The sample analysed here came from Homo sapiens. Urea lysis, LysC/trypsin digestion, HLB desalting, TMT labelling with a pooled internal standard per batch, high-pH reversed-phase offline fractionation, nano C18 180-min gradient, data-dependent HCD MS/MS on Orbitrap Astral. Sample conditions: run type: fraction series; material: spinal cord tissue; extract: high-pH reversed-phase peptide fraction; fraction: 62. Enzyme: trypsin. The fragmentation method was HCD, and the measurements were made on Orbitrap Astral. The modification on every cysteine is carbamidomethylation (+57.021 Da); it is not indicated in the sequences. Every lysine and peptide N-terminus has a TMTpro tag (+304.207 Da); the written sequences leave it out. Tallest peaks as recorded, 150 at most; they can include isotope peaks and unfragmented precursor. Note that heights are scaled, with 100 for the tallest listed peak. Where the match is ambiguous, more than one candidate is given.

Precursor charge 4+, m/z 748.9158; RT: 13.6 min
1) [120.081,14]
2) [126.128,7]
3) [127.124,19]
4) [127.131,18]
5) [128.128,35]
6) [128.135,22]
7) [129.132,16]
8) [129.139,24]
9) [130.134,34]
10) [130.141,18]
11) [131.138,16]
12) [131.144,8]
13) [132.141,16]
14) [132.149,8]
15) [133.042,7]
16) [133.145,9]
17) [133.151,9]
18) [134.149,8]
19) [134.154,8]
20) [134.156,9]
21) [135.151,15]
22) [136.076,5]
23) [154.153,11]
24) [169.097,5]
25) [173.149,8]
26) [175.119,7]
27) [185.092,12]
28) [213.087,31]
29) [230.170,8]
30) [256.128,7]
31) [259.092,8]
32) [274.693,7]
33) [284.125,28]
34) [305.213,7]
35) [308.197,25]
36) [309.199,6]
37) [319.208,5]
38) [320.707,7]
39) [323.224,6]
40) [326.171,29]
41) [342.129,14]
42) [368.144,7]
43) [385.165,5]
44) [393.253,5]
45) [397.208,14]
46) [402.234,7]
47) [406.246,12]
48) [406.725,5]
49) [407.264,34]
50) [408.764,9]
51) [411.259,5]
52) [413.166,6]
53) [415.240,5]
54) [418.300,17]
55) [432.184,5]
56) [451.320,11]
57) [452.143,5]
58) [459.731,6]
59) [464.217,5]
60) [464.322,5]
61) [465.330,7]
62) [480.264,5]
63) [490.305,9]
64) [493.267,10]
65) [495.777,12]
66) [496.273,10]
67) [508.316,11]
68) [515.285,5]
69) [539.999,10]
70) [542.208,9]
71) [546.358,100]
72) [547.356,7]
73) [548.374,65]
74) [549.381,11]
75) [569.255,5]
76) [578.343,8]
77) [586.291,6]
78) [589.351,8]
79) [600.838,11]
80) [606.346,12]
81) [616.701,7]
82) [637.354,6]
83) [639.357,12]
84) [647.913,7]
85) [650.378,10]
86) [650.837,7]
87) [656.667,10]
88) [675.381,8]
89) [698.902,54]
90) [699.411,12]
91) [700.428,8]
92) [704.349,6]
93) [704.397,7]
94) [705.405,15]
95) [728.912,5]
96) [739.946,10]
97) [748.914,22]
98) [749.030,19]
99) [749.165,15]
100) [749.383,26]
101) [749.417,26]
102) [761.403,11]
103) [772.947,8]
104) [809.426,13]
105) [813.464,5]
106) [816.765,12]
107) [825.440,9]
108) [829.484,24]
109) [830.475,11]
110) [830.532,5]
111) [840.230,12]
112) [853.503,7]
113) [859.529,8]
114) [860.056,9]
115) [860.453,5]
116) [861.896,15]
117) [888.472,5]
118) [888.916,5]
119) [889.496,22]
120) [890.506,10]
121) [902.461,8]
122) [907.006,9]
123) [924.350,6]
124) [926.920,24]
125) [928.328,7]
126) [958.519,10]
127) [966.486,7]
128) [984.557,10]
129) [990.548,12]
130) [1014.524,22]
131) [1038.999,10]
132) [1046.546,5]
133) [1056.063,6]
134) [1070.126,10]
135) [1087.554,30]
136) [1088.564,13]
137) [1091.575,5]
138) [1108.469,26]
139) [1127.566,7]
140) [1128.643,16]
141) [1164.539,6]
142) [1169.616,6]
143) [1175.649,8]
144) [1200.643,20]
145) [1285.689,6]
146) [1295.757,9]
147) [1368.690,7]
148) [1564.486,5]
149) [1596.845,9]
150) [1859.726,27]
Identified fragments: 451.320 is y1; 548.374 is y2; 274.693 is y2(2+); 889.496 is y5; 990.548 is y6; 495.777 is y6(2+); 650.378 is y9(2+); 698.902 is y10(2+); 418.300 is b1; 546.358 is b2; 700.428 is b4; 829.484 is b5; 958.519 is b6; 1087.554 is b7; 1200.643 is b8; 1596.845 is b12; 748.914 is prec(4+); 284.125 is internal-PGE; 308.197 is internal-PPL; 326.171 is internal-LPD; 342.129 is internal-PDE; 397.208 is internal-PDIA; 407.264 is internal-PPLV; 411.259 is internal-PLVT; 413.166 is internal-PGEE; 508.316 is internal-PPLVT; 542.208 is internal-PGEEE; 305.213 is cleaved tag; 126.128 is reporter; 127.124 is reporter; 127.131 is reporter; 128.128 is reporter; 128.135 is reporter; 129.132 is reporter; 129.139 is reporter; 130.134 is reporter; 130.141 is reporter; 131.138 is reporter; 131.144 is reporter; 132.141 is reporter; 132.149 is reporter; 133.145 is reporter; 133.151 is reporter; 134.149 is reporter; 134.154 is reporter; 134.156 is reporter; 135.151 is reporter; 309.199 is internal-PPL 13C; 547.356 is b2 13C; 549.381 is y2 13C; 749.165 is prec(4+) 13C; 749.417 is prec(4+) 13C2; 890.506 is y5 13C; 1088.564 is b7 13C
Matches:
#1 LQPGEEELPDIAPPLVTPDEPK, firm
Formula: C123[13C]14H220N26[15N]4O43 | Mass error: +1.3 ppm | Explained intensity: 53% | Backbone bonds with an ion: 13 of 21 | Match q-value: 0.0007 | Protein: Ubiquitin carboxyl-terminal hydrolase 5 (USP5, P45974) | Protein positions: 607-628 | Observed mass: 2991.634 Da | Residues whose order the peaks leave open: P3-G4, P9-A12, P14-V16, P18-E20